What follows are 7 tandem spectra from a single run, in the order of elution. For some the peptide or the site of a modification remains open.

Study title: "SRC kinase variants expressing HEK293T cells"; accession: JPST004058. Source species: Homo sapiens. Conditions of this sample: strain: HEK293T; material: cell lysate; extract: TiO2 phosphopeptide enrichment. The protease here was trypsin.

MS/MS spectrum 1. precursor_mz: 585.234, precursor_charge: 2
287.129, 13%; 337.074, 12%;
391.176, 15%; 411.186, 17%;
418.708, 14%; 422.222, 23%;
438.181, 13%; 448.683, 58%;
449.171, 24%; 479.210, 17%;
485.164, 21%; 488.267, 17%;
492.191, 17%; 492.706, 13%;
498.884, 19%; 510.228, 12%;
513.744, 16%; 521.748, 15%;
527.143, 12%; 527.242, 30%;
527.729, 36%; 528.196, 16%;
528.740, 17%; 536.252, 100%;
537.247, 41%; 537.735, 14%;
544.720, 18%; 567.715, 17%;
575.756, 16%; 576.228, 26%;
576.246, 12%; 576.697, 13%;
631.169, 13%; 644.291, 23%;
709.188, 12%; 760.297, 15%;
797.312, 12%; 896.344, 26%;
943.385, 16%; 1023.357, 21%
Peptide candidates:
1. WSHSDS[+79.9663]DKK	45%
2. WSHS[+79.9663]DSDKK	40%
The fragments leave the site open.
Protein match: Corepressor interacting with RBPJ 1 (CIR1, Q86X95)
Annotated peaks under the best match:
287.129, 13% n/a; 337.074, 12% n/a;
391.176, 15% n/a; 411.186, 17% n/a;
418.708, 14% n/a; 422.222, 23% n/a;
438.181, 13% n/a; 448.683, 58% y7 2+;
449.171, 24% n/a; 479.210, 17% n/a;
485.164, 21% n/a; 488.267, 17% n/a;
492.191, 17% y8 2+; 492.706, 13% n/a;
498.884, 19% n/a; 510.228, 12% n/a;
513.744, 16% n/a; 521.748, 15% n/a;
527.143, 12% n/a; 527.242, 30% n/a;
527.729, 36% n/a; 528.196, 16% n/a;
528.740, 17% n/a; 536.252, 100% precursor-H3PO4 2+;
537.247, 41% n/a; 537.735, 14% n/a;
544.720, 18% n/a; 567.715, 17% n/a;
575.756, 16% n/a; 576.228, 26% precursor-H2O 2+;
576.246, 12% n/a; 576.697, 13% n/a;
631.169, 13% n/a; 644.291, 23% n/a;
709.188, 12% n/a; 760.297, 15% n/a;
797.312, 12% n/a; 896.344, 26% y7;
943.385, 16% n/a; 1023.357, 21% b8

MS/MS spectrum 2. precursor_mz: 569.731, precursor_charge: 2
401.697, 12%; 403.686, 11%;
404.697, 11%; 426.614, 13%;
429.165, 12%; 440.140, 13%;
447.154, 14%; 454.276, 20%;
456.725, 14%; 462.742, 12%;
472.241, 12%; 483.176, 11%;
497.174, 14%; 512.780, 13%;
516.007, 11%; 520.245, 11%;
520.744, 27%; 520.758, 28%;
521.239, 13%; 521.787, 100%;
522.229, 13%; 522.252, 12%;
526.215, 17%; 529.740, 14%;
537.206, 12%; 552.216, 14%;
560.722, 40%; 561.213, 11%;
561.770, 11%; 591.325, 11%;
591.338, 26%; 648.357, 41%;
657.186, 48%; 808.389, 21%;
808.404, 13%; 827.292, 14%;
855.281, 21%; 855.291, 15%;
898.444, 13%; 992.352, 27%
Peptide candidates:
1. SY[+79.9663]C[+57.0215]GHGIHK	90%
2. S[+79.9663]YC[+57.0215]GHGIHK	10%
The fragments leave the site open.
Intensity explained: 36%; Protein match: Methionine aminopeptidase 1 (METAP1, P53582)
Annotated peaks under the best match:
401.697, 12% n/a; 403.686, 11% n/a;
404.697, 11% y7 2+; 426.614, 13% n/a;
429.165, 12% n/a; 440.140, 13% n/a;
447.154, 14% n/a; 454.276, 20% y4;
456.725, 14% n/a; 462.742, 12% n/a;
472.241, 12% n/a; 483.176, 11% n/a;
497.174, 14% n/a; 512.780, 13% n/a;
516.007, 11% n/a; 520.245, 11% n/a;
520.744, 27% precursor-H3PO4 2+; 520.758, 28% n/a;
521.239, 13% n/a; 521.787, 100% n/a;
522.229, 13% n/a; 522.252, 12% n/a;
526.215, 17% y8 2+; 529.740, 14% n/a;
537.206, 12% n/a; 552.216, 14% n/a;
560.722, 40% precursor-H2O 2+; 561.213, 11% precursor-NH3 2+;
561.770, 11% n/a; 591.325, 11% n/a;
591.338, 26% y5; 648.357, 41% y6;
657.186, 48% n/a; 808.389, 21% y7;
808.404, 13% n/a; 827.292, 14% a7;
855.281, 21% b7; 855.291, 15% n/a;
898.444, 13% n/a; 992.352, 27% b8

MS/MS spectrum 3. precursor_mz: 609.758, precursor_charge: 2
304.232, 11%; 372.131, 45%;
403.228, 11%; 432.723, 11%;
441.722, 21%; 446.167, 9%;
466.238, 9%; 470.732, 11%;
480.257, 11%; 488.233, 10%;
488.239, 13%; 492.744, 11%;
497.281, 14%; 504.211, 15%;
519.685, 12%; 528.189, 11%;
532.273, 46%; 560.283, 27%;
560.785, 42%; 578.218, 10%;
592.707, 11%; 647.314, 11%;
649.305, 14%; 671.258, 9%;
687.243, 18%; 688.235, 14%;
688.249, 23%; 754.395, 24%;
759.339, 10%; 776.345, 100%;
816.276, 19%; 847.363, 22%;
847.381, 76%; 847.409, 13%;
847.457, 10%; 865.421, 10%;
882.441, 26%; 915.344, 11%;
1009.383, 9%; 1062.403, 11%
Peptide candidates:
1. ASGDLY[+79.9663]EVER	75%
2. AS[+79.9663]GDLYEVER	10%
The fragments leave the site open.
Protein match: Chromodomain Y-like protein 2 (CDYL2, Q8N8U2)
Annotated peaks under the best match:
304.232, 11% n/a; 372.131, 45% n/a;
403.228, 11% y3; 432.723, 11% n/a;
441.722, 21% n/a; 446.167, 9% n/a;
466.238, 9% n/a; 470.732, 11% n/a;
480.257, 11% n/a; 488.233, 10% n/a;
488.239, 13% n/a; 492.744, 11% n/a;
497.281, 14% n/a; 504.211, 15% n/a;
519.685, 12% n/a; 528.189, 11% n/a;
532.273, 46% y4; 560.283, 27% n/a;
560.785, 42% n/a; 578.218, 10% n/a;
592.707, 11% n/a; 647.314, 11% n/a;
649.305, 14% n/a; 671.258, 9% n/a;
687.243, 18% b6; 688.235, 14% n/a;
688.249, 23% n/a; 754.395, 24% n/a;
759.339, 10% n/a; 776.345, 100% n/a;
816.276, 19% b7; 847.363, 22% n/a;
847.381, 76% n/a; 847.409, 13% n/a;
847.457, 10% n/a; 865.421, 10% n/a;
882.441, 26% n/a; 915.344, 11% b8;
1009.383, 9% n/a; 1062.403, 11% n/a

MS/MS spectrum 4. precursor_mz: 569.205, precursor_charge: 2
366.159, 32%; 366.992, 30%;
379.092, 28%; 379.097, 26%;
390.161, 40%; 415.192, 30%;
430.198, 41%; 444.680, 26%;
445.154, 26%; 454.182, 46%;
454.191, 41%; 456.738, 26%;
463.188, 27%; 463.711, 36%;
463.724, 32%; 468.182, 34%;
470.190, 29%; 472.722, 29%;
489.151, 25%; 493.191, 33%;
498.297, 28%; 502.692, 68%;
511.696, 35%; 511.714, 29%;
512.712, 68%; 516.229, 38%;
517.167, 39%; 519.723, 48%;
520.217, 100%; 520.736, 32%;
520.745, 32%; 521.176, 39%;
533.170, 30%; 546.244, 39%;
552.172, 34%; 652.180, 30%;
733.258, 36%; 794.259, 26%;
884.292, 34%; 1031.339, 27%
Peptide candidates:
1. NDS[+79.9663]Y[+79.9663]TLHK	65%
2. NDSY[+79.9663]T[+79.9663]LHK	15%
3. NDS[+79.9663]YT[+79.9663]LHK	10%
The fragments leave the site open.
Protein match: 26S proteasome regulatory subunit 8 (PSMC5, P62195)
Annotated peaks under the best match:
366.159, 32% n/a; 366.992, 30% n/a;
379.092, 28% n/a; 379.097, 26% n/a;
390.161, 40% n/a; 415.192, 30% n/a;
430.198, 41% n/a; 444.680, 26% n/a;
445.154, 26% n/a; 454.182, 46% n/a;
454.191, 41% n/a; 456.738, 26% n/a;
463.188, 27% y7-H3PO4 2+; 463.711, 36% n/a;
463.724, 32% n/a; 468.182, 34% n/a;
470.190, 29% n/a; 472.722, 29% n/a;
489.151, 25% n/a; 493.191, 33% n/a;
498.297, 28% y4; 502.692, 68% n/a;
511.696, 35% n/a; 511.714, 29% n/a;
512.712, 68% n/a; 516.229, 38% n/a;
517.167, 39% n/a; 519.723, 48% n/a;
520.217, 100% precursor-H3PO4 2+; 520.736, 32% n/a;
520.745, 32% n/a; 521.176, 39% n/a;
533.170, 30% n/a; 546.244, 39% n/a;
552.172, 34% n/a; 652.180, 30% n/a;
733.258, 36% n/a; 794.259, 26% n/a;
884.292, 34% n/a; 1031.339, 27% n/a

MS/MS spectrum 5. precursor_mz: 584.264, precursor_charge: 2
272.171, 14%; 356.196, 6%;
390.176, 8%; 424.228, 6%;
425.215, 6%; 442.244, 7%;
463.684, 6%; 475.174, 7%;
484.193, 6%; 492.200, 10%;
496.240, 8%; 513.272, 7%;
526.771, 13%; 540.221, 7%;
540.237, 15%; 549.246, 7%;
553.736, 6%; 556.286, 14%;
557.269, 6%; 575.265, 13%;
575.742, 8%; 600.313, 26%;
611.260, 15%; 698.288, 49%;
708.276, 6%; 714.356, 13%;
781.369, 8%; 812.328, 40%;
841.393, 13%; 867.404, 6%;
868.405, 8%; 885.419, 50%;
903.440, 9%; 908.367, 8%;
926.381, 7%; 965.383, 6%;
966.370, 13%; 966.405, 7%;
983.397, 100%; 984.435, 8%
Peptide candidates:
1. AIGNNSATS[+79.9663]PR	95%
Intensity explained: 75%; Protein match: TGF-beta-activated kinase 1 and MAP3K7-binding protein 2 (TAB2, Q9NYJ8)
Annotated peaks:
272.171, 14% y2; 356.196, 6% b4;
390.176, 8% n/a; 424.228, 6% n/a;
425.215, 6% n/a; 442.244, 7% y4-H3PO4;
463.684, 6% y8 2+; 475.174, 7% n/a;
484.193, 6% n/a; 492.200, 10% y9 2+;
496.240, 8% n/a; 513.272, 7% y5-H3PO4;
526.771, 13% n/a; 540.221, 7% y4;
540.237, 15% b6-NH3; 549.246, 7% n/a;
553.736, 6% n/a; 556.286, 14% n/a;
557.269, 6% b6; 575.265, 13% precursor-H2O 2+;
575.742, 8% precursor-NH3 2+; 600.313, 26% y6-H3PO4;
611.260, 15% y5; 698.288, 49% y6;
708.276, 6% n/a; 714.356, 13% y7-H3PO4;
781.369, 8% n/a; 812.328, 40% y7;
841.393, 13% n/a; 867.404, 6% n/a;
868.405, 8% n/a; 885.419, 50% y9-H3PO4;
903.440, 9% n/a; 908.367, 8% y8-H2O;
926.381, 7% y8; 965.383, 6% y9-H2O;
966.370, 13% y9-NH3; 966.405, 7% n/a;
983.397, 100% y9; 984.435, 8% n/a

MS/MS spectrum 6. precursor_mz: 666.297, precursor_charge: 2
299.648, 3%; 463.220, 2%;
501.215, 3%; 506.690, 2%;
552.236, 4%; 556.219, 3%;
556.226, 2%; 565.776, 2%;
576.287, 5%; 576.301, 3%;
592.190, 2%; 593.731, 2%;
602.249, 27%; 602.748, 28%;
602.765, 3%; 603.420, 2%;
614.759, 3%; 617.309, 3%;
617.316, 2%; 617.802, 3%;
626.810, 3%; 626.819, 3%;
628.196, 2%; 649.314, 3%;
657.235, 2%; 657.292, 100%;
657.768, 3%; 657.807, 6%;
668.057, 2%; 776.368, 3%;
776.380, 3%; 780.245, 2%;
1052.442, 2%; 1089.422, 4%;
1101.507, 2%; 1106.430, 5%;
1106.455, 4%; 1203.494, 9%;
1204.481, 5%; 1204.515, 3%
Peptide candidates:
1. KPSY[+79.9663]AEIC[+57.0215]QR	90%
Intensity explained: 71%; Protein match: La-related protein 4B (LARP4B, Q92615)
Annotated peaks:
299.648, 3% n/a; 463.220, 2% n/a;
501.215, 3% n/a; 506.690, 2% b8-NH3 2+;
552.236, 4% n/a; 556.219, 3% b4;
556.226, 2% n/a; 565.776, 2% n/a;
576.287, 5% y4; 576.301, 3% n/a;
592.190, 2% n/a; 593.731, 2% y9-NH3 2+;
602.249, 27% y9 2+; 602.748, 28% y9 2+ iso1;
602.765, 3% n/a; 603.420, 2% n/a;
614.759, 3% n/a; 617.309, 3% precursor-H3PO4 2+;
617.316, 2% n/a; 617.802, 3% n/a;
626.810, 3% n/a; 626.819, 3% n/a;
628.196, 2% n/a; 649.314, 3% n/a;
657.235, 2% n/a; 657.292, 100% precursor-H2O 2+;
657.768, 3% precursor-NH3 2+; 657.807, 6% n/a;
668.057, 2% n/a; 776.368, 3% y6;
776.380, 3% n/a; 780.245, 2% n/a;
1052.442, 2% n/a; 1089.422, 4% y8-NH3;
1101.507, 2% n/a; 1106.430, 5% y8;
1106.455, 4% n/a; 1203.494, 9% y9;
1204.481, 5% n/a; 1204.515, 3% n/a

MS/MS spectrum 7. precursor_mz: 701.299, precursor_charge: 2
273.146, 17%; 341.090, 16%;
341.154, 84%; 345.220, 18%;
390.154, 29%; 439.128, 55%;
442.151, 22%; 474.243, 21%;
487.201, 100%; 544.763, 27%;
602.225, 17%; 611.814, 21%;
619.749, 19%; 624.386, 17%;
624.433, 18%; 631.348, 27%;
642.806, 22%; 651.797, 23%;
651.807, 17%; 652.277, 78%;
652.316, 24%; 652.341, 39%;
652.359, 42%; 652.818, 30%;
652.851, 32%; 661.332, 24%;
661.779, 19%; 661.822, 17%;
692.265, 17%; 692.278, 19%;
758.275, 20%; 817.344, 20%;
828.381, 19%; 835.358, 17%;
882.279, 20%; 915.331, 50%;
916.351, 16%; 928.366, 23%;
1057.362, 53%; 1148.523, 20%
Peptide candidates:
1. [-17.0265]-QSNETY[+79.9663]RDAVR	50%
2. [-17.0265]-QSNET[+79.9663]YRDAVR	5%
The fragments leave the site open.
Annotated peaks under the best match:
273.146, 17% n/a; 341.090, 16% n/a;
341.154, 84% n/a; 345.220, 18% y3;
390.154, 29% n/a; 439.128, 55% n/a;
442.151, 22% b4; 474.243, 21% n/a;
487.201, 100% n/a; 544.763, 27% n/a;
602.225, 17% n/a; 611.814, 21% n/a;
619.749, 19% n/a; 624.386, 17% n/a;
624.433, 18% n/a; 631.348, 27% n/a;
642.806, 22% n/a; 651.797, 23% n/a;
651.807, 17% n/a; 652.277, 78% n/a;
652.316, 24% precursor-H3PO4 2+; 652.341, 39% n/a;
652.359, 42% n/a; 652.818, 30% precursor-H3PO4 2+ iso1;
652.851, 32% n/a; 661.332, 24% n/a;
661.779, 19% n/a; 661.822, 17% n/a;
692.265, 17% n/a; 692.278, 19% precursor-H2O 2+;
758.275, 20% n/a; 817.344, 20% n/a;
828.381, 19% n/a; 835.358, 17% n/a;
882.279, 20% n/a; 915.331, 50% n/a;
916.351, 16% n/a; 928.366, 23% n/a;
1057.362, 53% b8; 1148.523, 20% n/a